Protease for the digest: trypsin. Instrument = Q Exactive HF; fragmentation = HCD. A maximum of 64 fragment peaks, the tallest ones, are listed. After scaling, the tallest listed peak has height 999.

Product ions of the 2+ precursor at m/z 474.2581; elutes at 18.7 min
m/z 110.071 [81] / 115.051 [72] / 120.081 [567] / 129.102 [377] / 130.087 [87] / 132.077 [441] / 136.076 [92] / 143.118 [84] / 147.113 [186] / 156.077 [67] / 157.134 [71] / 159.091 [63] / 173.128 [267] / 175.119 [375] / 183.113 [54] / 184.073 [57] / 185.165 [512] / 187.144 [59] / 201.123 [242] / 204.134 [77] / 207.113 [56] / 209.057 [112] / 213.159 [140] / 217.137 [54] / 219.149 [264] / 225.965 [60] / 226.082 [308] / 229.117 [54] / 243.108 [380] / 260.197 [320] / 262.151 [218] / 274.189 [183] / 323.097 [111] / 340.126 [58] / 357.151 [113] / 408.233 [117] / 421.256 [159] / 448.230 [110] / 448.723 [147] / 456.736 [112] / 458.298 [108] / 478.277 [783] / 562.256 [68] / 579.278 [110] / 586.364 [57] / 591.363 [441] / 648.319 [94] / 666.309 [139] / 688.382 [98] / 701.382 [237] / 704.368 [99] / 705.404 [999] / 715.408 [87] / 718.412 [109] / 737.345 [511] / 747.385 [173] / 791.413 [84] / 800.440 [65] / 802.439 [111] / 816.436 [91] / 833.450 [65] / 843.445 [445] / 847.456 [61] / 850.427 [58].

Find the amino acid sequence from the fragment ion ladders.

Precursor record: m/z 474.2581 | charge 2+ | neutral mass 946.502 Da.

y series, C-terminal residue first, counted from water plus a proton (19.018):
y1 175.119: +156.101 = R
y2 274.189: +99.070 = V
y3 421.256: +147.067 = F
y4 478.277: +57.021 = G
y5 591.363: +113.086 = L/I
y6 705.404: +114.041 = N
MH+ minus the last y ion: 242.10 = a gap consistent with N + Q

b-ion ladder, read starting at the N-terminus, from a single proton (1.007):
b2 243.108: +242.101 = a gap consistent with N + Q
b3 357.151: +114.043 = N

These singly charged ions give only part of the sequence: <242.101>NLGFVR. L stands for leucine or isoleucine, which have the same mass.

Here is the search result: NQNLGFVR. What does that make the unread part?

NQ accounts for the 242.101 gap (calc. 242.102).
Calculated mass 946.498 Da; observed 946.502 Da.

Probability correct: 0.99
Fragment ions: 120.081 [F immonium] | 175.119 [y1+] | 226.082 [b2-NH3+] | 243.108 [b2+] | 274.189 [y2+] | 340.126 [b3-NH3+] | 357.151 [b3+] | 421.256 [y3+] | 478.277 [y4+] | 591.363 [y5+] | 688.382 [y6-NH3+] | 705.404 [y6+] | 816.436 [y7-NH3+]